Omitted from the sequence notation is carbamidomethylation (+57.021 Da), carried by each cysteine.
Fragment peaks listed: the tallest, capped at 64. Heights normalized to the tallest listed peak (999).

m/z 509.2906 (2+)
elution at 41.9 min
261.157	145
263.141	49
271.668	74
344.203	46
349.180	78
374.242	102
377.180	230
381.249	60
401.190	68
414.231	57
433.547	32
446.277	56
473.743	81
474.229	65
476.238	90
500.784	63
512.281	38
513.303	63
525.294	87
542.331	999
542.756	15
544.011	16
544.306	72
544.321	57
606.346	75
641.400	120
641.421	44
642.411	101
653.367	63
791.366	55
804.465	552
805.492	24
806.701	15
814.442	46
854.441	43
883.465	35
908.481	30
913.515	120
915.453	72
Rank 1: NVYVPAINK (confidence 99%)
Calculated monoisotopic mass: 1016.5655 Da | Explained intensity: 60% | Backbone bonds with an ion: 5 of 8 | Protein: Hydrolase or acyltransferase (Alpha/beta hydrolase superfamily)-like protein (Fjoh_2741, A5FGA9) | Species: Flavobacterium johnsoniae | Neutral mass: 1016.567 Da | Order not shown by the fragments: N1-V2, P5-A6, N8-K9
Assigned peaks: 261.157: y_2; 374.242: y_3; 542.331: y_5; 271.668: y_5^2; 641.400: y_6; 804.465: y_7; 377.180: b_3; 854.441: b_8-NH3; 500.784: p-NH3^2; 263.141: internal VY; 381.249: internal VPAI

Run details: Sample source (organism): Flavobacterium johnsoniae. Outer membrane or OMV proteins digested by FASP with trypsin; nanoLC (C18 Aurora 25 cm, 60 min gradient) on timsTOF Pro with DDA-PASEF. The sample: medium: CYE medium. enzyme=trypsin. Instrument used: timsTOF Pro.